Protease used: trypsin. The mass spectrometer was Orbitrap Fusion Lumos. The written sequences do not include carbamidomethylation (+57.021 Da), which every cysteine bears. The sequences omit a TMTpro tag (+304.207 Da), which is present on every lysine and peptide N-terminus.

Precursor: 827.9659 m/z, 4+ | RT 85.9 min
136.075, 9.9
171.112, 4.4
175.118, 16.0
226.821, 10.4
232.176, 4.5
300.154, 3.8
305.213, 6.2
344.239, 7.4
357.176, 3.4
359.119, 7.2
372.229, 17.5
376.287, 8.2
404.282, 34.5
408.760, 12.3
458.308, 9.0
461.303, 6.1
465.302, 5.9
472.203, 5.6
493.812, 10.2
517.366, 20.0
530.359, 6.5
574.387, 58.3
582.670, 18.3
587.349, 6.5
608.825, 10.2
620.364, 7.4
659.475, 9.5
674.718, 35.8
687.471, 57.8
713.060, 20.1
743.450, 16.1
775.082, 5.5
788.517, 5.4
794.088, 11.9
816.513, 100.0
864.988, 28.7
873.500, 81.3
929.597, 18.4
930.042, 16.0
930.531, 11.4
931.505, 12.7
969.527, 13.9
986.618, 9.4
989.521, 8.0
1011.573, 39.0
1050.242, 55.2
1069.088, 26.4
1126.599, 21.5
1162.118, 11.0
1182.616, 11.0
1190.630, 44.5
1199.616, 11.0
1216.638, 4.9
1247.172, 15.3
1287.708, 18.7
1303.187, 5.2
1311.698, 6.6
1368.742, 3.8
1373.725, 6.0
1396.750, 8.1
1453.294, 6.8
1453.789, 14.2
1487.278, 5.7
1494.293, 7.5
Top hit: VLGLELGADDYLPKPFNDRELVAR (prob. 99%)
Chemical formula: C138[13C]14H244N34[15N]4O43
Calculated monoisotopic mass: 3307.8426 Da
Share of listed intensity explained: 83%
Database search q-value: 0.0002
Order not fixed by the main ion series: P13-K14, P15-D18, L21-A23
Assigned peaks: 136.075 imm. Y | 171.112 int(LG) | 175.118 y1 | 300.154 int(GLE) | 305.213 whole tag | 357.176 int(LGAD) | 359.119 int(GADD) | 372.229 y6++ | 376.287 a1 | 404.282 b1 | 458.308 y4 | 517.366 b2 | 530.359 int(PK) | 574.387 b3 | 582.670 y12+++ | 587.349 y5 | 608.825 y10++ | 620.364 y13+++ | 659.475 a4 | 674.718 y14+++ | 687.471 b4 | 713.060 y15+++ | 743.450 y6 | 775.082 y17+++ | 788.517 a5 | 794.088 y18+++ | 816.513 b5 | 864.988 y12-NH3++ | 873.500 y12++ | 929.597 b6 | 930.042 y13++ | 931.505 y22+++ | 986.618 b7 | 1011.573 y14++ | 1069.088 y15++ | 1126.599 y16++ | 1162.118 y17++ | 1190.630 y18++ | 1199.616 y10-NH3 | 1216.638 y10 | 1247.172 y19++ | 1287.708 b10 | 1303.187 y20-NH3++ | 1311.698 y20++ | 1396.750 y22++ | 1453.294 y23++ | 1453.789 y23++ M+1